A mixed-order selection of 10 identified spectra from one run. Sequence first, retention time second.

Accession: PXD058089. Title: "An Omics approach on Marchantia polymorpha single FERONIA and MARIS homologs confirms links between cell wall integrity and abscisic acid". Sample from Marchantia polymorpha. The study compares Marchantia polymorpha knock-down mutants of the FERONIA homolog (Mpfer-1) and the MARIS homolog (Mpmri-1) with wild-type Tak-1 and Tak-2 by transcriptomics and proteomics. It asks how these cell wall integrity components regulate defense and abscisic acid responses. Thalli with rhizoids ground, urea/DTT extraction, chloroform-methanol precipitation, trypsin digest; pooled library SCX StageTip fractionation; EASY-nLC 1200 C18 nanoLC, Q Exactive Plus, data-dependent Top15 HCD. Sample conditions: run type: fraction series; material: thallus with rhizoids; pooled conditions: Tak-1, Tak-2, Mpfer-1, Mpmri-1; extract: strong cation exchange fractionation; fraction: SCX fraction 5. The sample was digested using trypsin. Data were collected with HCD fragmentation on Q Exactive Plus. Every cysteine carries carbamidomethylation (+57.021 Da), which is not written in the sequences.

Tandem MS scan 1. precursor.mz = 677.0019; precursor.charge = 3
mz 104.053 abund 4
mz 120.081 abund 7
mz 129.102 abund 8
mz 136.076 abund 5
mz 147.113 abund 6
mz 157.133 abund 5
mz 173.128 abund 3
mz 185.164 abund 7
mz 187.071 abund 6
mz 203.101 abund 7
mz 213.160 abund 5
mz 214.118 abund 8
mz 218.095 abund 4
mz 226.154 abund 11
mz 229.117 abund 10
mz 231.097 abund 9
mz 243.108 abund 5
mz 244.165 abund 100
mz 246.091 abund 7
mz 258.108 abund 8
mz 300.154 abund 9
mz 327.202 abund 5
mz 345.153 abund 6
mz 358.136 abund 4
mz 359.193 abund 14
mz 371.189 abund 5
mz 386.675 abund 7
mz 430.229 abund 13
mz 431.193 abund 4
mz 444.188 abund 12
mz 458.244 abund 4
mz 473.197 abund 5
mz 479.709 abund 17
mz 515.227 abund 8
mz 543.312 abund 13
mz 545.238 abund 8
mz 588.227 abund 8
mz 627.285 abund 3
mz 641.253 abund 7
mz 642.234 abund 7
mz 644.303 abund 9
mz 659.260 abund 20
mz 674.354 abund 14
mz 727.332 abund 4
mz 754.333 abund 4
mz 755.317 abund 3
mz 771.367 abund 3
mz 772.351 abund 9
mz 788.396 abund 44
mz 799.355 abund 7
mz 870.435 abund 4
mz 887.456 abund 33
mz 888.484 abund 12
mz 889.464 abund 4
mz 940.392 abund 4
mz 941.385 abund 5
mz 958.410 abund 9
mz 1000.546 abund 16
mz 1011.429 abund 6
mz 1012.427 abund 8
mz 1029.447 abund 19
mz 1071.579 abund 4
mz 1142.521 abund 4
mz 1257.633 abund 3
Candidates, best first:
#1 TENQDAIDAAIVNMLADPK - near certain
Labelled peaks: 104.053 imm. M, 129.102 y1-18, 147.113 y1, 185.164 int IV-28, 187.071 int DA, 203.101 a2, 213.160 int IV, 214.118 int VN, 218.095 int NM-28, 226.154 y2-18, 229.117 int ID, 231.097 b2, 243.108 int NQ, 244.165 y2, 246.091 int NM, 258.108 int DAA, 300.154 int DAI, 327.202 int IVN, 358.136 int NQD, 359.193 y3, 371.189 int AIDA, 430.229 y4, 431.193 int MLAD, 458.244 int IVNM, 473.197 b4, 543.312 y5, 588.227 b5, 641.253 b6-18, 642.234 b6-17, 659.260 b6, 674.354 y6, 754.333 b7-18, 755.317 b7-17, 771.367 y7-17, 772.351 b7, 788.396 y7, 870.435 y8-17, 887.456 y8, 940.392 b9-18, 941.385 b9-17, 958.410 b9, 1000.546 y9, 1011.429 b10-18, 1012.427 b10-17, 1029.447 b10, 1071.579 y10, 1142.521 b11, 1257.633 y12
RT (min): 94.2

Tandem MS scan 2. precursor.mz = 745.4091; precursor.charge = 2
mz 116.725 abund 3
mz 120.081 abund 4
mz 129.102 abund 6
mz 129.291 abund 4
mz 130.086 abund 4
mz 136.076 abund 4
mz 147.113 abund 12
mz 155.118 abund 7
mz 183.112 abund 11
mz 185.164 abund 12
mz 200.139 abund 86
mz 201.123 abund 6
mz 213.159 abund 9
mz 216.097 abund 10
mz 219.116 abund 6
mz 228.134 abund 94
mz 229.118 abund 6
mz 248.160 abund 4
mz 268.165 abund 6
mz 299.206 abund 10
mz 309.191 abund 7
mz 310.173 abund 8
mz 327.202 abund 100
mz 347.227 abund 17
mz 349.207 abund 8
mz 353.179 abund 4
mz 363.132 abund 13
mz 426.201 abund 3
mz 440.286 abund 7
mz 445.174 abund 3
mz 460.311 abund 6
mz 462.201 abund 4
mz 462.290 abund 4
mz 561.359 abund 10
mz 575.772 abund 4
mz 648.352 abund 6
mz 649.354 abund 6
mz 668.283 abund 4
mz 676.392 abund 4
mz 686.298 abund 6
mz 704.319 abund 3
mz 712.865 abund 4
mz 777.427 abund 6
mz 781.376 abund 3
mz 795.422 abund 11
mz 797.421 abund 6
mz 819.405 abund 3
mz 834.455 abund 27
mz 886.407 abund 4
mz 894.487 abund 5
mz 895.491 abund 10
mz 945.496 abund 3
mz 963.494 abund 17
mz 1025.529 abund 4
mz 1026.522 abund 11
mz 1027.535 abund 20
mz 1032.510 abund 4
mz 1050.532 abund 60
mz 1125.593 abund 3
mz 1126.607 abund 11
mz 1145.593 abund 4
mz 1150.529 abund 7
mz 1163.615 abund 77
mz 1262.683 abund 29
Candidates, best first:
#1 NLVLSEGTDTISIK - near certain
Labelled peaks: 129.102 y1-18, 130.086 y1-17, 147.113 y1, 183.112 int LS-18, 185.164 int LV-28, 200.139 a2, 201.123 int LS, 213.159 int LV, 228.134 b2, 299.206 a3, 309.191 b3-18, 310.173 b3-17, 327.202 b3, 347.227 y3, 440.286 b4, 460.311 y4, 561.359 y5, 676.392 y6, 777.427 y7, 834.455 y8, 945.496 y9-18, 963.494 y9, 1032.510 y10-18, 1050.532 y10, 1145.593 y11-18, 1163.615 y11, 1262.683 y12
Probable co-eluting peptide: TNM(+15.99)VMVFGEITTK (2+), giving 216.097 b2, 248.160 y2, 349.207 y3, 363.132 b3, 462.201 b4, 462.290 y4, 648.352 y6, 795.422 y7, 894.487 y8, 1025.529 y9
RT (min): 77.6

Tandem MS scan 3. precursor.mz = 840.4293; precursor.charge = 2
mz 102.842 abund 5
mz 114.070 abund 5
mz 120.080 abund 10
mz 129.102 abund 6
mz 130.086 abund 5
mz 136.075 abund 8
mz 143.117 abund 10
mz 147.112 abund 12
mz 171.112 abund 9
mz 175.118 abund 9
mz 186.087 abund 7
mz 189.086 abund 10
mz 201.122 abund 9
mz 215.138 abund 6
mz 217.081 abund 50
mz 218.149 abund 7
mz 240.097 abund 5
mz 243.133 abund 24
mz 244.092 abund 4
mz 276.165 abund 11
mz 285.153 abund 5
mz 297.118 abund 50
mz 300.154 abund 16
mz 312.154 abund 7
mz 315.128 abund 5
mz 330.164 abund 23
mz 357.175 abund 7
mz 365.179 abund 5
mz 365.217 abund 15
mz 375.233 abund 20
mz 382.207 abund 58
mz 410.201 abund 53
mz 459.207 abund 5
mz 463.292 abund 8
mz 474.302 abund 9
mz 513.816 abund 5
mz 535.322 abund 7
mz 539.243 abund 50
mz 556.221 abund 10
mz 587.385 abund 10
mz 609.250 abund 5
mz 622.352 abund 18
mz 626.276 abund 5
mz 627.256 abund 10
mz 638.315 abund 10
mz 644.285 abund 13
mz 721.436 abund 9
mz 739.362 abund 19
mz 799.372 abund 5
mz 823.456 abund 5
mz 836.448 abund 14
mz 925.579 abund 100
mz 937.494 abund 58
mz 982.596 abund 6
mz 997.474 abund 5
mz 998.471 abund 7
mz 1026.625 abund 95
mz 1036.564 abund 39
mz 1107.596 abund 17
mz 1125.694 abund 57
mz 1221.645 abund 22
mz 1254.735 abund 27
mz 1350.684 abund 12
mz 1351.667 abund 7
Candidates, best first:
#1 SELENAVTDVSGLFAK - near certain
Labelled peaks: 120.080 imm. F, 129.102 y1-18, 130.086 y1-17, 147.112 y1, 189.086 a2, 201.122 y2-17, 217.081 b2, 218.149 y2, 285.153 int NAV, 297.118 int ENA-18, 312.154 b3-18, 315.128 int ENA, 330.164 b3, 357.175 int LEN, 365.217 y3, 459.207 b4, 535.322 y5, 556.221 b5-17, 622.352 y6, 626.276 b6-18, 627.256 b6-17, 644.285 b6, 836.448 y8, 937.494 y9, 1036.564 y10, 1107.596 y11, 1221.645 y12, 1350.684 y13
RT (min): 91.2

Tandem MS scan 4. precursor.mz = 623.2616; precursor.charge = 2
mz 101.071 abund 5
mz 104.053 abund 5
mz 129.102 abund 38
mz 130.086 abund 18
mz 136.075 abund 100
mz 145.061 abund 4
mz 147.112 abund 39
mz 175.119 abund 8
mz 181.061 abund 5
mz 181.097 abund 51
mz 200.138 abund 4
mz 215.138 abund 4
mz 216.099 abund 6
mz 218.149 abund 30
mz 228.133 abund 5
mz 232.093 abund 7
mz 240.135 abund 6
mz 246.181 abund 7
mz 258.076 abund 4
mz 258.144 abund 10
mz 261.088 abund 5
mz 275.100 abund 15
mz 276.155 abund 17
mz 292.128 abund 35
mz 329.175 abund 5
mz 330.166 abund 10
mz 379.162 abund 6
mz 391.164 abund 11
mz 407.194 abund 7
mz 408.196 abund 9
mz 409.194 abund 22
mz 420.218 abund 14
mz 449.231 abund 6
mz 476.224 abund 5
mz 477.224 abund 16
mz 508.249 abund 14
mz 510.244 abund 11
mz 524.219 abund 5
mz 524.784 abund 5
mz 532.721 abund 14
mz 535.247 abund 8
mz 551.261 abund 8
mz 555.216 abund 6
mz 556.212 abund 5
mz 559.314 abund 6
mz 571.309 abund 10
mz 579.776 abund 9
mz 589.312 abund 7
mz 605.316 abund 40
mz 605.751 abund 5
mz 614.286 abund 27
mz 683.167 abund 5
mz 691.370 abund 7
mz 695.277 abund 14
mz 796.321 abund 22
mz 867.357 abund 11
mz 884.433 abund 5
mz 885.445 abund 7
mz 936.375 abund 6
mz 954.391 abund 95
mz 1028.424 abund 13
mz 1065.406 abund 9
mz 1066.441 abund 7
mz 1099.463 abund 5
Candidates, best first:
#1 YQSATCDSTGR - near certain
Labelled peaks: 101.071 imm. Q, 136.075 imm. Y, 175.119 y1, 275.100 b2-17, 292.128 b2, 379.162 b3, 420.218 y4, 532.721 y10-18(2+), 535.247 y5, 695.277 y6, 796.321 y7, 867.357 y8, 936.375 y9-18, 954.391 y9
RT (min): 11.7

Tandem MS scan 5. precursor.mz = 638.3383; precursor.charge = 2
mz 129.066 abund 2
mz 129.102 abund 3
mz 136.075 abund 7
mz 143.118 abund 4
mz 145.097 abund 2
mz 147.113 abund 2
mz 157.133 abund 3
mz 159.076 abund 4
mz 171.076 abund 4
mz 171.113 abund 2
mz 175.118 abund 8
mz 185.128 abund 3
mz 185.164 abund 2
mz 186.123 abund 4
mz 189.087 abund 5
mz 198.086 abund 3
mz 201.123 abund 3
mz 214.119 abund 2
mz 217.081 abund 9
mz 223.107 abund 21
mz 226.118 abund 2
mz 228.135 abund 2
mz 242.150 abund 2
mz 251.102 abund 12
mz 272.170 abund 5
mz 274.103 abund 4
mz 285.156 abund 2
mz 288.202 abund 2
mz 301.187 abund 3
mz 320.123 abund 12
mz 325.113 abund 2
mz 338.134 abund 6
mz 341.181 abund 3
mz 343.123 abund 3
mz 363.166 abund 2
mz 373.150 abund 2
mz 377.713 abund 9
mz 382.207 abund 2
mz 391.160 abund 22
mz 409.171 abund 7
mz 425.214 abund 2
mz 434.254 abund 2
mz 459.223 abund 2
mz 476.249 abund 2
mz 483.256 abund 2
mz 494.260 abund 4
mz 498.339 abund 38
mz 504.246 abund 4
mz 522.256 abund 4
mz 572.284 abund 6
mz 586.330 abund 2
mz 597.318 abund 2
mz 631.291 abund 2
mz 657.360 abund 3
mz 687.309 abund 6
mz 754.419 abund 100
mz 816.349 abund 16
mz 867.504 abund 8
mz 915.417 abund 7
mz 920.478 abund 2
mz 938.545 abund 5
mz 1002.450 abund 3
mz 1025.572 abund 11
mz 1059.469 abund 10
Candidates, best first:
#1 SYSALPASQVPR - near certain
Labelled peaks: 136.075 imm. Y, 157.133 int AL-28, 159.076 int SA, 175.118 y1, 185.128 int AL, 223.107 a2, 228.135 int QV, 251.102 b2, 272.170 y2, 320.123 b3-18, 338.134 b3, 377.713 y7(2+), 391.160 b4-18, 409.171 b4, 434.254 y8(2+), 483.256 int PASQV, 494.260 a5, 504.246 b5-18, 522.256 b5, 586.330 y5, 657.360 y6, 754.419 y7, 867.504 y8, 938.545 y9, 1025.572 y10
Probable co-eluting peptide: TDGSVEDFSYR (2+), giving 217.081 b2, 274.103 b3, 425.214 y3, 572.284 y4, 687.309 y5, 816.349 y6, 915.417 y7, 1002.450 y8, 1059.469 y9
RT (min): 52.1

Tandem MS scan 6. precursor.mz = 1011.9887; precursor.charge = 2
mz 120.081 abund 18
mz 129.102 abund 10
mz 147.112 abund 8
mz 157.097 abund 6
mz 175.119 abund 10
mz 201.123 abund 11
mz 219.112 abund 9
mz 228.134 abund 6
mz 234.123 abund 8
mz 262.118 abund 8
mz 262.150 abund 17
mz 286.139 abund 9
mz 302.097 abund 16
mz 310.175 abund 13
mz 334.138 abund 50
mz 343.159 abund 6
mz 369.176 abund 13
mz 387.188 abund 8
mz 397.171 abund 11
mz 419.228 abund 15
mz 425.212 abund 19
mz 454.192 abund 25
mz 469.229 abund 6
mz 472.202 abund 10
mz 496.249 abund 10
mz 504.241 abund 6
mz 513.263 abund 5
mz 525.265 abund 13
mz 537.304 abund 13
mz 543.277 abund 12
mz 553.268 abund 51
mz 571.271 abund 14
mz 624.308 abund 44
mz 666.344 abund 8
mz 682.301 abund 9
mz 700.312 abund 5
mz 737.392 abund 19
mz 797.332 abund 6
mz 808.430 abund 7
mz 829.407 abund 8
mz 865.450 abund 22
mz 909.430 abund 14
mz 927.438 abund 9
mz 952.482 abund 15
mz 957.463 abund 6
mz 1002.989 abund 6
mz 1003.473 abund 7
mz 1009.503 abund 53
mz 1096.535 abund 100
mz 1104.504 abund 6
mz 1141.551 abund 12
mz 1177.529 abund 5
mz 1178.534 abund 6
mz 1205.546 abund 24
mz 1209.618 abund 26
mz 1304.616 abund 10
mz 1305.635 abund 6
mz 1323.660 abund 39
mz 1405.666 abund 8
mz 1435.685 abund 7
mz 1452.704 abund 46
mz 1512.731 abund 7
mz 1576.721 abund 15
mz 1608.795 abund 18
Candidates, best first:
#1 EDGLGVENLSGSGAIAGAYSR - near certain
Labelled peaks: 129.102 int GV-28, 157.097 int GV, 175.119 y1, 201.123 int LS, 228.134 int NL, 262.150 y2, 286.139 int DGL, 302.097 b3, 343.159 int VEN, 397.171 b4-18, 425.212 y3, 454.192 b5-18, 472.202 b5, 496.249 y4, 543.277 a6, 553.268 y5, 571.271 b6, 624.308 y6, 682.301 b7-18, 700.312 b7, 737.392 y7, 797.332 b8-17, 808.430 y8, 865.450 y9, 909.430 b9-18, 927.438 b9, 952.482 y10, 1002.989 parent-18(2+), 1003.473 parent-17(2+), 1009.503 y11, 1096.535 y12, 1209.618 y13, 1323.660 y14, 1435.685 y15-17, 1452.704 y15, 1608.795 y17
RT (min): 78.4

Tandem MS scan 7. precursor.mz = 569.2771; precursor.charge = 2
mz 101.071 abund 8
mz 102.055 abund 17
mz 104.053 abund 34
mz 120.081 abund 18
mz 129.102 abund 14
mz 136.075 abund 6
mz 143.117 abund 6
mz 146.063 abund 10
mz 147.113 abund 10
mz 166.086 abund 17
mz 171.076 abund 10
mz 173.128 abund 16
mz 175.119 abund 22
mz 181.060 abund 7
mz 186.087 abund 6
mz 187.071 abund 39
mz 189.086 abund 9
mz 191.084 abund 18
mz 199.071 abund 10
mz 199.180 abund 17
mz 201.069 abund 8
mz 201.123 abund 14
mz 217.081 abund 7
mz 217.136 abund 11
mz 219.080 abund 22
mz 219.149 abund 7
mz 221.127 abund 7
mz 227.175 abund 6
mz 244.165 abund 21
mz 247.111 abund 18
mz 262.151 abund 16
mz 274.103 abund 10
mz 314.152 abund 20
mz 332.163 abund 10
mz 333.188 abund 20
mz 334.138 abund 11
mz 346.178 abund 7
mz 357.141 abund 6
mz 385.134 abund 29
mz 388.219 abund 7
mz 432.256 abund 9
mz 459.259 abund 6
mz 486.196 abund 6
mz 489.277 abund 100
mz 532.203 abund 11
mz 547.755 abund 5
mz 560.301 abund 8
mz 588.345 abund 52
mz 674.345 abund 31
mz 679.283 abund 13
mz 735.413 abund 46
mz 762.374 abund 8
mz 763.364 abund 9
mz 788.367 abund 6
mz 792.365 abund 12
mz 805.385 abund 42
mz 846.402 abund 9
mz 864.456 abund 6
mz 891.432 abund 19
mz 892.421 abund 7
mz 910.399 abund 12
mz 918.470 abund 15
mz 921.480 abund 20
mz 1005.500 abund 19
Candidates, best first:
#1 ESGEFVGVSAR - very likely
Labelled peaks: 102.055 a1, 120.081 imm. F, 175.119 y1, 187.071 int GE, 189.086 a2, 199.071 b2-18, 217.081 b2, 274.103 b3, 333.188 y3, 334.138 int GEF, 385.134 b4-18, 432.256 y4, 489.277 y5, 532.203 b5-18, 588.345 y6, 735.413 y7, 864.456 y8, 921.480 y9
Probable co-eluting peptide: MSIMNTAGSPK (2+), giving 147.113 y1, 219.080 b2, 244.165 y2, 332.163 b3, 388.219 y4, 560.301 y6, 674.345 y7, 805.385 y8, 918.470 y9, 1005.500 y10
RT (min): 42.6

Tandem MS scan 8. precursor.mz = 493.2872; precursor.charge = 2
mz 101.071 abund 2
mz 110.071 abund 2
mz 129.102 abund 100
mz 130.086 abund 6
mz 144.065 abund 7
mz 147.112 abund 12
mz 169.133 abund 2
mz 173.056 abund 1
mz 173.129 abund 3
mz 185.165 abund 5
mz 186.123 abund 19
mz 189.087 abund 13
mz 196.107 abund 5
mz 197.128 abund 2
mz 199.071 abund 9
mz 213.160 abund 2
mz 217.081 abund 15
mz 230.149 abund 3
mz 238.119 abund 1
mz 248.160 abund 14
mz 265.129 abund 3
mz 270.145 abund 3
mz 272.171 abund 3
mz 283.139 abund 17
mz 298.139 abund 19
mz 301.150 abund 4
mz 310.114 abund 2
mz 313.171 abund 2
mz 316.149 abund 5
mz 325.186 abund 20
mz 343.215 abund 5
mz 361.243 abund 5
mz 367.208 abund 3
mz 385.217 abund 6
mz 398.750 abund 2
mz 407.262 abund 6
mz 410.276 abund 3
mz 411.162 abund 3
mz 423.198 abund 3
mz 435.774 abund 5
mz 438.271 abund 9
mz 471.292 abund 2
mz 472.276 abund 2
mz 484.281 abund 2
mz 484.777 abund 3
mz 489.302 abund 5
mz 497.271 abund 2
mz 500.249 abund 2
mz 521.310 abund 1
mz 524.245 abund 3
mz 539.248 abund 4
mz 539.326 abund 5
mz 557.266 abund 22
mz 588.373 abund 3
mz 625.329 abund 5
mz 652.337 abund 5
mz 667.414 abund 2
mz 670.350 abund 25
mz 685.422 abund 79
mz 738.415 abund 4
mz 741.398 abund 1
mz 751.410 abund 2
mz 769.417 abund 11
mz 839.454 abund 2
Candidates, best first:
#1 DGKPVQITK - near certain
Labelled peaks: 101.071 imm. Q, 129.102 y1-18, 130.086 y1-17, 147.112 y1, 173.056 b2, 230.149 y2-18, 248.160 y2, 283.139 b3-18, 301.150 b3, 313.171 b6(2+), 325.186 int PVQ, 343.215 y6(2+), 361.243 y3, 398.750 y7-17(2+), 407.262 y7(2+), 435.774 y8(2+), 438.271 int PVQI, 471.292 y4-18, 472.276 y4-17, 484.281 parent-18(2+), 484.777 parent-17(2+), 489.302 y4, 497.271 b5, 588.373 y5, 625.329 b6, 667.414 y6-18, 685.422 y6, 738.415 b7, 839.454 b8
RT (min): 15.7

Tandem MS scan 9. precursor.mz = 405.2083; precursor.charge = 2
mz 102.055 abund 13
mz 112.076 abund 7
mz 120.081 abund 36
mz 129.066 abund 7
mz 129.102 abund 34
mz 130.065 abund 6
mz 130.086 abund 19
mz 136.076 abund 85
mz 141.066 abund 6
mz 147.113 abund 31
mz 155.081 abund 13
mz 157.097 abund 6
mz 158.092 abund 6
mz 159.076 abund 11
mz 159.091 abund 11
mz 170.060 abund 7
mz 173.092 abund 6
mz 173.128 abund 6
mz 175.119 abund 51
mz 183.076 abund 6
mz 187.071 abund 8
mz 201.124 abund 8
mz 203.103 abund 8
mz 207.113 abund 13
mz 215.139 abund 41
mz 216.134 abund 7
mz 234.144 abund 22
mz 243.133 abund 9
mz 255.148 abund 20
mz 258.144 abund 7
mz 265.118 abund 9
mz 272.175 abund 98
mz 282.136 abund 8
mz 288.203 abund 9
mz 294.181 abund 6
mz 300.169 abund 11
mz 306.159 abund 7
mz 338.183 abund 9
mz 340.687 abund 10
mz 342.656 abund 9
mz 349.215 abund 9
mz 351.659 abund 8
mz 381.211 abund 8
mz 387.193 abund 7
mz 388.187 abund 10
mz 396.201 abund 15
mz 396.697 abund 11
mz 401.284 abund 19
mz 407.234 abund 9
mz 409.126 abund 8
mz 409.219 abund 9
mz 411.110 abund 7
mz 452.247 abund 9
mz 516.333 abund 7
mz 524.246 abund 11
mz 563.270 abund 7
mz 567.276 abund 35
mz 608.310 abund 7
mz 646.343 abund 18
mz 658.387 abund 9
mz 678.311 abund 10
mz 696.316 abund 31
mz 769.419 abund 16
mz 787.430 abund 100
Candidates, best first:
#1 LEDAFSK - very likely
Labelled peaks: 102.055 imm. E, 120.081 imm. F, 129.102 y1-18, 130.086 y1-17, 147.113 y1, 215.139 a2, 216.134 y2-18, 234.144 y2, 243.133 b2, 381.211 y3, 396.201 parent-18(2+), 452.247 y4, 567.276 y5, 678.311 y6-18, 696.316 y6
RT (min): 29.8

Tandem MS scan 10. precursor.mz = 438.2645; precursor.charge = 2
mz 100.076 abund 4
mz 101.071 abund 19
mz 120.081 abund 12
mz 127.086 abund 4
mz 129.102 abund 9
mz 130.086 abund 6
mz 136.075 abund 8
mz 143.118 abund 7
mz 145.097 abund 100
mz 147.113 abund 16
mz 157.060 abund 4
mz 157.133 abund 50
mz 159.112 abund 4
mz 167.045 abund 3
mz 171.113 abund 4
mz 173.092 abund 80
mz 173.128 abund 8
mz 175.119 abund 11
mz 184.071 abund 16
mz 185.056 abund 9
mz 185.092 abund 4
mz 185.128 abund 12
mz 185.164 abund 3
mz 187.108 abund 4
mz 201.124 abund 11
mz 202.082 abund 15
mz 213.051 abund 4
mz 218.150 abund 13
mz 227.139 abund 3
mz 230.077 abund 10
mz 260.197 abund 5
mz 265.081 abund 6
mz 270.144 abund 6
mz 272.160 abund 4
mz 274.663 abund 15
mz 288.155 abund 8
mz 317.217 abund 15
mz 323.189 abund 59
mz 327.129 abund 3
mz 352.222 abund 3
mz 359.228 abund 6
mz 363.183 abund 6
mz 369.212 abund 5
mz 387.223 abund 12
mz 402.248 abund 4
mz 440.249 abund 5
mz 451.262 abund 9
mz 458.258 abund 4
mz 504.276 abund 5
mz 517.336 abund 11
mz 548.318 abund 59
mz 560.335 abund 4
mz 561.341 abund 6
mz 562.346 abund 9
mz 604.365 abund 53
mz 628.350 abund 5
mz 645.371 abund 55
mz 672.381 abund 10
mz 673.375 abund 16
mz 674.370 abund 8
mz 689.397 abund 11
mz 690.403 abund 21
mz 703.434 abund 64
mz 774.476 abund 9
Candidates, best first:
#1 TAVSSIVAK - near certain
Labelled peaks: 129.102 y1-18, 130.086 y1-17, 145.097 a2, 147.113 y1, 173.092 b2, 201.124 y2-17, 218.150 y2, 270.144 int SSI-18, 272.160 b3, 288.155 int SSI, 317.217 y3, 352.222 y7(2+), 387.223 int VSSI, 517.336 y5, 604.365 y6, 703.434 y7, 774.476 y8
RT (min): 34.0